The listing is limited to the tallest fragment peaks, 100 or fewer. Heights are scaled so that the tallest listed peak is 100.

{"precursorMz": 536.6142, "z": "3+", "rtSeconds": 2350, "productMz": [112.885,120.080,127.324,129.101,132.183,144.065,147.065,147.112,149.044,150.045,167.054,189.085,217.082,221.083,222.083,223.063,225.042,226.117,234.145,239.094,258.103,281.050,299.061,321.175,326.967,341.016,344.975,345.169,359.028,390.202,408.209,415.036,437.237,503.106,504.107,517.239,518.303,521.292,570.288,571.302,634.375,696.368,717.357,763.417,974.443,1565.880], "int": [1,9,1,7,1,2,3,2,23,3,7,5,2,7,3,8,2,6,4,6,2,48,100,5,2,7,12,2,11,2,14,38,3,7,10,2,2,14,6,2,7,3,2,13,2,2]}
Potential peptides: {"DTKPQFQEIISSSK": 0.70, "DTKPQFQEILSSSK": 0.30}
Identified fragments for the first candidate:
- y1, 147.112
- y2, 234.145
- y3, 321.175
- y4, 408.209
- y5, 521.292
- y6, 634.375
- y7, 763.417
- y12^2, 696.368
- b2, 217.082
- b5, 570.288
- b6, 717.357
- b8, 974.443
- y1-18, 129.101
- y4-18, 390.202
- y8-18^2, 437.237
- a2, 189.085
- immonium F, 120.080

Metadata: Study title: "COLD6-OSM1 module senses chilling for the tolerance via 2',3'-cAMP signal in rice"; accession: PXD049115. This one is from Oryza sativa. Conditions of this sample: material: seedling; genotype: COLD6ind-GFP transgenic; treatment: chilling 4 °C; time: 1 h chilling, three-leaf stage; extract: anti-GFP co-immunoprecipitation. The digest was prepared with trypsin. Spectra were recorded on Orbitrap Fusion Lumos using HCD fragmentation.